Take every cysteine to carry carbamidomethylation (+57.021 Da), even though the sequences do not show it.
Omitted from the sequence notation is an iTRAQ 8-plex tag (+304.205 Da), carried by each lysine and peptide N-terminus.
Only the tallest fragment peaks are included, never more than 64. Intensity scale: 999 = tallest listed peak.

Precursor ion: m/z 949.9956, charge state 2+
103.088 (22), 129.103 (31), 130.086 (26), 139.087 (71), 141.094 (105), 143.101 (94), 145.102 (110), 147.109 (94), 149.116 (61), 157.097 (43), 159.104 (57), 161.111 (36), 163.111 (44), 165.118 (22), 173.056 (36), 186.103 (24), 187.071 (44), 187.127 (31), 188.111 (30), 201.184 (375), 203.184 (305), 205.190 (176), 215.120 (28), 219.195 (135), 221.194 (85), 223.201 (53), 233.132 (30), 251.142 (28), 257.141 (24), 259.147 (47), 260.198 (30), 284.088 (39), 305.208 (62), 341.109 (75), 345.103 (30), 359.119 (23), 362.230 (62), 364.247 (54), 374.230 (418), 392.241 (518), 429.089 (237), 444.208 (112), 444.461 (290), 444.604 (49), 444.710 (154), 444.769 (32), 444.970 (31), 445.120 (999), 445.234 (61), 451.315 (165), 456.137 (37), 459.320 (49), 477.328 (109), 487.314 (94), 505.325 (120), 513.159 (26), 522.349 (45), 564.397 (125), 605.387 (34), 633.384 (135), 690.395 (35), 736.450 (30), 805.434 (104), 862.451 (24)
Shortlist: {"SIQGDGEGDGDLK": "very strong, 99%"}
Modifications: only the fixed ones | Elemental formula: C65[13C]14H131N21[15N]2O30 | Calculated monoisotopic mass: 1897.9843 Da | Mass error: -4.0 ppm | Bonds covered: 9 of 12 | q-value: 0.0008 | Protein: Beta-soluble NSF attachment protein (Napb, P85969) | Position in protein: 285-297 | Order taken from the database: E7-D9, G10-D11
What each peak is:
m/z 451.315: y1
m/z 564.397: y2
m/z 736.450: y4
m/z 392.241: b1
m/z 505.325: b2
m/z 633.384: b3
m/z 690.395: b4
m/z 805.434: b5
m/z 862.451: b6
m/z 487.314: b2-H2O
m/z 364.247: a1
m/z 477.328: a2
m/z 605.387: a3
m/z 345.103: internal GDGD
m/z 359.119: internal GDGE
m/z 305.208: cleaved tag

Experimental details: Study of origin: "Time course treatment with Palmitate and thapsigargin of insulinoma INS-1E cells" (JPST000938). Taxon: Rattus rattus. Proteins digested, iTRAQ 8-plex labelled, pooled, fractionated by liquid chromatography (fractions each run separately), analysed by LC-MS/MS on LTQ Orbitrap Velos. Conditions of this sample: material: INS-1E insulinoma cells; strain: INS-1E. Enzyme: trypsin. Instrument: LTQ Orbitrap Velos, HCD.